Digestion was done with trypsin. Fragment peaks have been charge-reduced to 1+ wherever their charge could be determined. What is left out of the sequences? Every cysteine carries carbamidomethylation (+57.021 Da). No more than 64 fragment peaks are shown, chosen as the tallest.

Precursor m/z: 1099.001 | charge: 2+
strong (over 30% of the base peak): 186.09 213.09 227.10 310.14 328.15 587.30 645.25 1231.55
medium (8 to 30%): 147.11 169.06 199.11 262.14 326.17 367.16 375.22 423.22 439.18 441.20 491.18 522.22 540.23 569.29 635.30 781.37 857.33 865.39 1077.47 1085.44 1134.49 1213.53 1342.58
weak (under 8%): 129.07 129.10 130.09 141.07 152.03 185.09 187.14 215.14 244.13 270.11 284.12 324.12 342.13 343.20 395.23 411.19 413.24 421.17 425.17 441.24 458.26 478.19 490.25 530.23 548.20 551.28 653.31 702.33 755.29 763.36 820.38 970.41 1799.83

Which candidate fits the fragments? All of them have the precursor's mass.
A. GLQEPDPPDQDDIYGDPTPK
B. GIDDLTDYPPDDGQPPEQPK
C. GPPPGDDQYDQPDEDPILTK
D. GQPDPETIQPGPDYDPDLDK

D

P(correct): 0.99
Annotated peaks: y1-H2O = 129.10, y1-NH3 = 130.09, y1 = 147.11, b2-NH3 = 169.06, internal PD-CO = 185.09, b2 = 186.09, internal TI-CO = 187.14, internal PE-CO = 199.11, internal PD = 213.09, internal TI = 215.14, internal PE = 227.10, y2-H2O = 244.13, y2 = 262.14, internal GPD = 270.11, internal PDP = 310.14, internal DPE-H2O = 324.12, internal PDL = 326.17, internal PET = 328.15, internal DPE = 342.13, internal TIQ = 343.20, internal PGPD = 367.16, y3 = 375.22, internal PDPE = 439.18, internal DPDL = 441.20, b5-NH3 = 478.19, y4 = 490.25, internal PDYD = 491.18, internal PDPET = 540.23, y5-H2O = 569.29, y5 = 587.30, internal PGPDYD = 645.25, internal PDPETI = 653.31, y6 = 702.33, b8-H2O = 820.38, y7 = 865.39, y9 = 1077.47, y10 = 1134.49, y11-H2O = 1213.53, y11 = 1231.55, y12-NH3 = 1342.58, y16 = 1799.83